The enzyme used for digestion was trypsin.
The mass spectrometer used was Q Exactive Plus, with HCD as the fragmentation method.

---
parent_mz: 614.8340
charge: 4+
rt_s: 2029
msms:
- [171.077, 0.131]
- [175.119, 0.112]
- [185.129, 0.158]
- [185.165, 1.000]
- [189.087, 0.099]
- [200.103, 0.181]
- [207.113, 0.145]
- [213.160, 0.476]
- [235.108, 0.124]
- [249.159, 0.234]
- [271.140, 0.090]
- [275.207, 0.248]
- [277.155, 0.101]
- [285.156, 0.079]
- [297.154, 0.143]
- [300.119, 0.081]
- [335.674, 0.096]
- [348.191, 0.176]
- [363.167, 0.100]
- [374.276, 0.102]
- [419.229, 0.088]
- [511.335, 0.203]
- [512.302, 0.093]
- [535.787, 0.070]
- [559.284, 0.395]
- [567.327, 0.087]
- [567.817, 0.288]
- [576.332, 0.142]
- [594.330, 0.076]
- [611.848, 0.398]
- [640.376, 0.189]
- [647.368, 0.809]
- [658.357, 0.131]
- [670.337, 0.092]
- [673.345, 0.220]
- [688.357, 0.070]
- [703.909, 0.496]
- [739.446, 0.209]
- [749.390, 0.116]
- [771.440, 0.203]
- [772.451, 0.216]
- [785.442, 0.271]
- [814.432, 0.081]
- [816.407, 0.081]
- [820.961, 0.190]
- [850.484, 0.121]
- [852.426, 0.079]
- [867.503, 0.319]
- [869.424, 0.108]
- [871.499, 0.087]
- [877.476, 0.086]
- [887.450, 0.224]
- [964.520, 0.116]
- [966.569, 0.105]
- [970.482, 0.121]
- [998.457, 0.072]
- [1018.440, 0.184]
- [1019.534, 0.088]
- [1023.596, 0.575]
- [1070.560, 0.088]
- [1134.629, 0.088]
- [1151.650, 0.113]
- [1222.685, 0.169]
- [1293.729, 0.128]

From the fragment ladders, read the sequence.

Given a precursor m/z of 614.8340 and a charge of 4+, the neutral mass equals 2455.307 Da.

In the y series, reading runs from the C-terminus and begins at water plus a proton (19.018):
y2 275.207: +256.189 = tentatively K + K
y3 374.276: +99.069 = V
y4 511.335: +137.059 = H
y5 640.376: +129.041 = E
y6 739.446: +99.070 = V
y7 867.503: +128.057 = Q
y8 966.569: +99.066 = V
y9 1023.596: +57.027 = G
y10 1151.650: +128.054 = Q
y11 1222.685: +71.035 = A
y12 1293.729: +71.044 = A
Gap from the last y ion to MH+: 1162.59 = a gap that this step does not resolve

b ladder, starting at 1.007 for a proton, read from the N-terminus:
b2 213.160: +212.153 = perhaps L/I + V (order unknown)
b? 688.357: +475.197 = a gap that this step does not resolve
b? 816.407: +128.050 = Q
b? 887.450: +71.043 = A

Across the two ladders, b 887.450 to the complement of y 1293.729: 276.14 = perhaps L/I + Y (order unknown)

That gives [212.153][475.197]QA[276.14]AAQGVQVEHV[256.189]; these steps do not settle the rest.

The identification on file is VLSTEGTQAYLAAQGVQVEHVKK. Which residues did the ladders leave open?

VL accounts for the 212.153 gap (calc. 212.152).
STEGT accounts for the 475.197 gap (calc. 475.191).
YL accounts for the 276.14 gap (calc. 276.147).
KK accounts for the 256.189 gap (calc. 256.190).
Peptide mass: 2455.307 Da (calculated).

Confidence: confident
Explained peaks:
185.165: a_2
647.368: y_12²⁺
1023.596: y_9
703.909: y_13²⁺
213.160: b_2
611.848: y_11²⁺
867.503: y_7
567.817: y_10-NH3²⁺
785.442: y_14²⁺
275.207: y_2
249.159: YL-CO internal
887.450: b_9
739.446: y_6
511.335: y_4
820.961: y_15²⁺
640.376: y_5
200.103: QA internal
348.191: AYL internal
1222.685: y_11
185.129: LA internal
207.113: AY-CO internal
576.332: y_10²⁺
171.077: ST-H2O internal
1293.729: y_12
235.108: AY internal
850.484: y_7-NH3
1151.650: y_10
869.424: b_9-H2O
966.569: y_8
374.276: y_3
277.155: YL internal
363.167: QAY internal
189.087: ST internal
512.302: y_9²⁺
670.337: b_7-H2O
271.140: AAQ internal
1019.534: y_19-H2O²⁺
1134.629: y_10-NH3
1070.560: y_20-NH3²⁺
419.229: AYLA internal
567.327: y_10-H2O²⁺
816.407: b_8
285.156: QGV internal
688.357: b_7